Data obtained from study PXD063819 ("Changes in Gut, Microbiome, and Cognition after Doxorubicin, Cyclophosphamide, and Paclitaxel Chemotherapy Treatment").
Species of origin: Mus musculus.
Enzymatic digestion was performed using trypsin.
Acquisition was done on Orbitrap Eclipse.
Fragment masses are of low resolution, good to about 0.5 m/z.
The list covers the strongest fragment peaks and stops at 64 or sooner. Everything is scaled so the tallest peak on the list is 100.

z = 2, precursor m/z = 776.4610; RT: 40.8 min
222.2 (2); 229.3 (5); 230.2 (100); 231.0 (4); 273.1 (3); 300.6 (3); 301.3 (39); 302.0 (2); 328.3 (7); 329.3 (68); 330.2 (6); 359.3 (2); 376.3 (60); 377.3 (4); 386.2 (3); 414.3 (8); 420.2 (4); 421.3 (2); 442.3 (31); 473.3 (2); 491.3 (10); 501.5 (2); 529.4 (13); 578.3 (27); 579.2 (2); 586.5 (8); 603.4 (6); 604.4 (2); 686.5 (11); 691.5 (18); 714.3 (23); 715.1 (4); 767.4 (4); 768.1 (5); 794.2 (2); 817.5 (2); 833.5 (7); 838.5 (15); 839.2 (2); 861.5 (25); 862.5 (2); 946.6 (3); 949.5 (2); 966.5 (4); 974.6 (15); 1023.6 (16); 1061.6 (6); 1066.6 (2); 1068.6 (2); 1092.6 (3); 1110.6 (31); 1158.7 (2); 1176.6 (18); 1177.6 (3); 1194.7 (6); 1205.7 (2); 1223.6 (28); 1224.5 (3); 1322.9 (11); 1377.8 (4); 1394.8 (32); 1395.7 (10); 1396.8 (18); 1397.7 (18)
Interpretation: [+229.1629]-VISGQFLSDK[+229.1629] 0.99
Theoretical neutral mass: 1550.9074 Da
Share of listed intensity explained: 67%
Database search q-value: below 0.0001
Residues whose order the peaks leave open: none
Marked peaks: 376.3 y1, 491.3 y2, 578.3 y3, 691.5 y4, 838.5 y5, 966.5 y6, 1023.6 y7, 1110.6 y8, 1223.6 y9, 329.3 b1, 442.3 b2, 529.4 b3, 586.5 b4, 714.3 b5, 861.5 b6, 974.6 b7, 1061.6 b8, 1176.6 b9, 359.3 y1-NH3, 473.3 y2-H2O, 949.5 y6-NH3, 1092.6 y8-H2O, 1205.7 y9-H2O, 603.4 y9-H2O²⁺, 1158.7 b9-H2O, 301.3 a1, 414.3 a2, 501.5 a3, 686.5 a5, 833.5 a6, 946.6 a7, 767.4 p-H2O²⁺, 377.3 y1 iso1, 579.2 y3 iso1, 862.5 b6 iso1, 1177.6 b9 iso1, 1224.5 y9 iso1